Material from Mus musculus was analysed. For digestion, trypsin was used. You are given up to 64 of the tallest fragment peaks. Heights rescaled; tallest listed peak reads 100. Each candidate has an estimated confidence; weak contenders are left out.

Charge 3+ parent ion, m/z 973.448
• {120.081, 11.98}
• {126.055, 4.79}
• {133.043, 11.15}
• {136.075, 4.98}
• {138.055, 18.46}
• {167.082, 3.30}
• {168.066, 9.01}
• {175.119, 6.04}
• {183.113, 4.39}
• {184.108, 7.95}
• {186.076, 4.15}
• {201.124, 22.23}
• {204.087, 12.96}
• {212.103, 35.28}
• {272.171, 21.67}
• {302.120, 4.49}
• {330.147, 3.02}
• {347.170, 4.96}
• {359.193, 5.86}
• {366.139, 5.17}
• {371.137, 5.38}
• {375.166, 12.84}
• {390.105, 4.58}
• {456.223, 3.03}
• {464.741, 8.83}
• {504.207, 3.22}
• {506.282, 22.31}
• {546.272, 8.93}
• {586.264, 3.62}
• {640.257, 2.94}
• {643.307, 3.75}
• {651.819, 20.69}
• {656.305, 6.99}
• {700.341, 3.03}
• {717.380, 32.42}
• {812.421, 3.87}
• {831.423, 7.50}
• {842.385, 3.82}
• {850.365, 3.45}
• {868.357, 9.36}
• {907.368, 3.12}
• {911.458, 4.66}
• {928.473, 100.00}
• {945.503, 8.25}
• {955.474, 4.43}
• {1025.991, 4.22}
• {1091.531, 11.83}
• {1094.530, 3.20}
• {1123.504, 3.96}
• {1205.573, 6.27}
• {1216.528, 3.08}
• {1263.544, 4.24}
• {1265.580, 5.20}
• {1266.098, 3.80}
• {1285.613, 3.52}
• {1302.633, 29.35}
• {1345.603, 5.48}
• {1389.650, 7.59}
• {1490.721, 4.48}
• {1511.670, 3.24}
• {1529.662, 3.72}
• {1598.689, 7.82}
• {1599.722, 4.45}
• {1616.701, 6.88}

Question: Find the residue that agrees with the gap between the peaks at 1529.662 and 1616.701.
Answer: Peak-to-peak difference 87.039; matches serine (S), residue mass 87.032.

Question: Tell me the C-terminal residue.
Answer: That is arginine (R).

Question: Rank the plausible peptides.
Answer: EVC[Carbamidomethyl]GGDLHGPTGTFTSPNYPNPNPHPR [very high]

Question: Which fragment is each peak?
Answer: {"y1": 175.119, "y2": 272.171, "y4": 506.282, "y6": 717.380, "y6++": 359.193, "y7": 831.423, "y8": 928.473, "y8++": 464.741, "y9": 1091.531, "y9++": 546.272, "y10": 1205.573, "y11": 1302.633, "y11++": 651.819, "y12": 1389.650, "y13": 1490.721, "y19++": 1025.991, "y20++": 1094.530, "y24++": 1265.580, "y25++": 1345.603, "b8": 868.357, "b15": 1529.662, "b16": 1616.701, "y8-NH3": 911.458, "y8-NH3++": 456.223, "y11-NH3": 1285.613, "y11-NH3++": 643.307, "b3-H2O": 371.137, "b9-H2O": 907.368, "b13-H2O": 1263.544, "b15-H2O": 1511.670, "b16-H2O": 1598.689, "a2": 201.124, "internal PN-CO": 184.108, "internal PN": 212.103, "internal PNY": 375.166, "internal C[Carbamidomethyl]GGD": 390.105, "internal PNYPN": 586.264, "imm F": 120.081, "imm C(cam)": 133.043, "imm Y": 136.075}

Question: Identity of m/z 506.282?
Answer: At m/z 506.282: y4, corresponding to the last 4 residues (PHPR), charge 1+.